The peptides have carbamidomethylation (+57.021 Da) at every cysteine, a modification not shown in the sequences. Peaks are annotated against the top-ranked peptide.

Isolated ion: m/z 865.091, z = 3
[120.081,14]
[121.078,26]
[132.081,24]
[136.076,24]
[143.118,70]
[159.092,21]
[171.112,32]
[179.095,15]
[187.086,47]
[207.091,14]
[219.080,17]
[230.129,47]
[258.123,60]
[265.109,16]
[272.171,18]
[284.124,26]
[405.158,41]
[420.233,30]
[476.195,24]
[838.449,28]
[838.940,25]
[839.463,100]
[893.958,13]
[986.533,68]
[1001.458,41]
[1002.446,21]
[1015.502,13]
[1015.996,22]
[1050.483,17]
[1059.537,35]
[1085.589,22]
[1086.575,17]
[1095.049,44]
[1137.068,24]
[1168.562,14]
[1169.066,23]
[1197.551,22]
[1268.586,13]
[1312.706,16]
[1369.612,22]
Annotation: y2 +PR 272.17 | y7 839.46 | y7^2 420.23 | y8 +F 986.53 | y9 +V 1085.59 | y11 +NL 1312.71 | y14^2 +PHE 838.45 | y18^2 1059.54 | y19^2 +A 1095.05 | y20^2 +M[Oxidation] 1168.56 | b2 +AW 258.12 | b3 +M[Oxidation] 405.16 | b4 +A 476.20 | y15-NH3^2 893.96 | y17-NH3^2 1015.50 | a2 230.13 | int(M[Oxidation]A) 219.08 | imm(F) 120.08 | imm(W) 159.09 | y17-NH3^2 13C 1016.00 | y20^2 13C 1169.07
Best candidate: AWM[Oxidation]AAQDQPHENLVFPEEVLPR, probability 0.90
Mods: oxidation on M3 | Molecular formula: C116H173N31O35S | Monoisotopic mass: 2592.2431 Da | Explained intensity: 57% | Backbone bonds with an ion: 9 of 21 | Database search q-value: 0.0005 | From protein: Photosystem II D2 protein (psbD, Q6YXN8) | Residues whose order the peaks leave open: A1-W2, A5-Q8, P9-E11, N12-L13, P16-L20, P21-R22

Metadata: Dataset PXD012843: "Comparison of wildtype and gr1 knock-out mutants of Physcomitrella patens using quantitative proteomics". The biological source of the sample is Physcomitrium patens. Recorded for this sample: material: protonema; treatment: low light; mixed genotypes: wild type background (plastid roGFP2 sensor line) and gr1 knockout. Peptides were generated by digestion with trypsin. The instrument in this experiment was Q Exactive; ions were fragmented by HCD.